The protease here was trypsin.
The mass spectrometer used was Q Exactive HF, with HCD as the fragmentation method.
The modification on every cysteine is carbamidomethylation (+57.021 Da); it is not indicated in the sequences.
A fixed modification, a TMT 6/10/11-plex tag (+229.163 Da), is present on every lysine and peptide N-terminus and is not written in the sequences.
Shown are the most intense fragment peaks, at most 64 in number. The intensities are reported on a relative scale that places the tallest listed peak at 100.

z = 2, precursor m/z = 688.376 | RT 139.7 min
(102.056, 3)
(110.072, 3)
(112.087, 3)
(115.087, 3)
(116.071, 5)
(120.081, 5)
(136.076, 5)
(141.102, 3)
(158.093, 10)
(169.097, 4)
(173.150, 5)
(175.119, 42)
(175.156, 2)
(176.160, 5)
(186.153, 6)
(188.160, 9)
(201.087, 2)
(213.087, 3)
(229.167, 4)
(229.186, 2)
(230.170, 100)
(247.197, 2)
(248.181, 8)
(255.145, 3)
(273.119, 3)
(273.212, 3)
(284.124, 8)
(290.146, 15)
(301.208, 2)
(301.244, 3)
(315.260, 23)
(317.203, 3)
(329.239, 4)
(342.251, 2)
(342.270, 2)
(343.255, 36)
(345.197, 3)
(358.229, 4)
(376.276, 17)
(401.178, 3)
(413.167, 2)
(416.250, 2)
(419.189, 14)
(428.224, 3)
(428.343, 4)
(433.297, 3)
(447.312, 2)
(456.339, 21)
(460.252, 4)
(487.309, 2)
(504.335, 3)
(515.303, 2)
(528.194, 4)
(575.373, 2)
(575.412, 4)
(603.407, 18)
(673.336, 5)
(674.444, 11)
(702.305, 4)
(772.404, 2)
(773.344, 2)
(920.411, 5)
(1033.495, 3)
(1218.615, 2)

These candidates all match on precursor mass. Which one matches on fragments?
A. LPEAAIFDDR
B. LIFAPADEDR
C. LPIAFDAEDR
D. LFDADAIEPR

LIFAPADEDR, option B. Count of matched b and y ions: 4 for A, 11 for B, 5 for C and 3 for D.

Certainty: confident
Identified fragments: 175.119 = y(1), 290.146 = y(2), 419.189 = y(3), 702.305 = y(6), 773.344 = y(7), 920.411 = y(8), 1033.495 = y(9), 343.255 = b(1), 456.339 = b(2), 603.407 = b(3), 674.444 = b(4), 158.093 = y(1)-NH3, 273.119 = y(2)-NH3, 401.178 = y(3)-H2O, 315.260 = a(1), 428.343 = a(2), 575.412 = a(3), 141.102 = internal AP-CO, 169.097 = internal AP, 284.124 = internal PAD, 413.167 = internal PADE, 528.194 = internal PADED, 102.056 = imm(E), 112.087 = imm(R-NH3), 120.081 = imm(F), 230.170 = whole tag